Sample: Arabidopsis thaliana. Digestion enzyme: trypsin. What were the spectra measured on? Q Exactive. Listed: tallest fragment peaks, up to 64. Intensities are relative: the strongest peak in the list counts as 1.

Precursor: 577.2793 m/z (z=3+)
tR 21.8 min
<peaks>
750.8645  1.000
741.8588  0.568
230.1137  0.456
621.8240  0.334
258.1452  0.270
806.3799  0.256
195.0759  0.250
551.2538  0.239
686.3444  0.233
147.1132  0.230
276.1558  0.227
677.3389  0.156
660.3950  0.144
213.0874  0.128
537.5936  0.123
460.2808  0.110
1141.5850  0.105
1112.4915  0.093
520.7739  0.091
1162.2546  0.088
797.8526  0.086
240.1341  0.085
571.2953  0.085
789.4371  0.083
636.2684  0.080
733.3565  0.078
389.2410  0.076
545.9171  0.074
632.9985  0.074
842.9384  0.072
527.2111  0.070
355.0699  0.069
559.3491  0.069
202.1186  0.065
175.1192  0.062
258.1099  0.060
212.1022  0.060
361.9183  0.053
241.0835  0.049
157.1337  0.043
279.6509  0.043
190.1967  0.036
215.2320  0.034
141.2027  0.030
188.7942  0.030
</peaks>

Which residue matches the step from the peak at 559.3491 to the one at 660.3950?
With a residue mass of 101.0477, threonine (T) matches the gap of 101.0459.

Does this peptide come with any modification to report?
The answer is no.

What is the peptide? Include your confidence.
TQEETTNHETVAIEK
Confidence: high

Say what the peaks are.
y1 at 147.11, a2 at 202.12, b2-H2O at 212.10, b2-NH3 at 213.09, b2 at 230.11, QE internal at 258.11, y2-H2O at 258.15, y2 at 276.16, y3 at 389.24, y4 at 460.28, y9(2+) at 520.77, b9-NH3(2+) at 527.21, y5 at 559.35, y10(2+) at 571.30, y11(2+) at 621.82, y6 at 660.40, y12-H2O(2+) at 677.34, y12(2+) at 686.34, y13-H2O(2+) at 741.86, y13(2+) at 750.86, y7 at 789.44, y14-NH3(2+) at 806.38, y10 at 1141.59